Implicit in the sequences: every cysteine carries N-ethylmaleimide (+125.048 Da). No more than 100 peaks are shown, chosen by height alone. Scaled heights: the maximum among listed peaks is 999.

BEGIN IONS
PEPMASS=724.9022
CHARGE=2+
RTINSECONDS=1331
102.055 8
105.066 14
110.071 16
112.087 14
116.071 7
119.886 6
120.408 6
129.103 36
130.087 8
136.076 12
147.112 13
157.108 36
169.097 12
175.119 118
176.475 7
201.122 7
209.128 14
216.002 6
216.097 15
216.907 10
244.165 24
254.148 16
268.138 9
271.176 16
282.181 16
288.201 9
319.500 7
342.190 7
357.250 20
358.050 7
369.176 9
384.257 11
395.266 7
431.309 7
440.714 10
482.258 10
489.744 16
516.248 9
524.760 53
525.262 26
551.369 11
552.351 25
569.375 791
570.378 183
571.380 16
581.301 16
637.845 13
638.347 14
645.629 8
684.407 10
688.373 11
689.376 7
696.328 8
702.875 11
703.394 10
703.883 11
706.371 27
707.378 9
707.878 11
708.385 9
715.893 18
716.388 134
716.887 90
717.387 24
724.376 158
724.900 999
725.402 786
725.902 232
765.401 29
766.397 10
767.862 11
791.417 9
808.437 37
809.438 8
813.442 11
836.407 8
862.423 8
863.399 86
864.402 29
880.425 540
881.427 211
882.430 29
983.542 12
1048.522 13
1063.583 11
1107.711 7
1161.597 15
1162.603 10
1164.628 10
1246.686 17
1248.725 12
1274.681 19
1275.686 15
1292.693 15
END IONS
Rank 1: RQTHIEDPALIR
Chance of being right: 0.99
Modifications: none; Matched intensity: 88%; Bonds covered: 9 of 11; Order taken from the database: H4-I5, P8-A9
Labelled peaks:
- imm E, 102.055
- imm H, 110.071
- imm R-NH3, 112.087
- y1-H2O, 157.108
- int(PA), 169.097
- y1, 175.119
- b2-NH3, 268.138
- y2-NH3, 271.176
- int(PAL), 282.181
- y2, 288.201
- y3-NH3, 384.257
- int(PALI), 395.266
- b7++, 440.714
- b9-NH3++, 516.248
- b9++, 524.760
- b9++ 13C, 525.262
- y5-NH3, 552.351
- y5, 569.375
- y5 13C, 570.378
- y5 13C2, 571.380
- b10++, 581.301
- b11++, 637.845
- b11++ 13C, 638.347
- y6, 684.407
- precursor-H2O++, 715.893
- precursor-NH3++, 716.388
- precursor-NH3++ 13C, 716.887
- precursor-NH3++ 13C2, 717.387
- precursor++, 724.900
- precursor++ 13C, 725.402
- precursor++ 13C2, 725.902
- b6, 765.401
- b6 13C, 766.397
- y7, 813.442
- b7-H2O, 862.423
- b7-NH3, 863.399
- b7-NH3 13C, 864.402
- b7, 880.425
- b7 13C, 881.427
- b7 13C2, 882.430
- b9, 1048.522
- y9, 1063.583
- b10, 1161.597
- b10 13C, 1162.603
- y10, 1164.628
- a11, 1246.686
- b11, 1274.681
- b11 13C, 1275.686
- y11, 1292.693

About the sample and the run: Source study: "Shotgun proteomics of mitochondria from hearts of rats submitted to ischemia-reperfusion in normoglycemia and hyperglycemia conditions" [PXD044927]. organism=Rattus norvegicus. Sample details: material: cardiac mitochondria; treatment: ex vivo ischemia-reperfusion; medium: hyperglycemic Krebs-Henseleit buffer. Proteolytic enzyme: trypsin. Spectrometer: Q Exactive HF.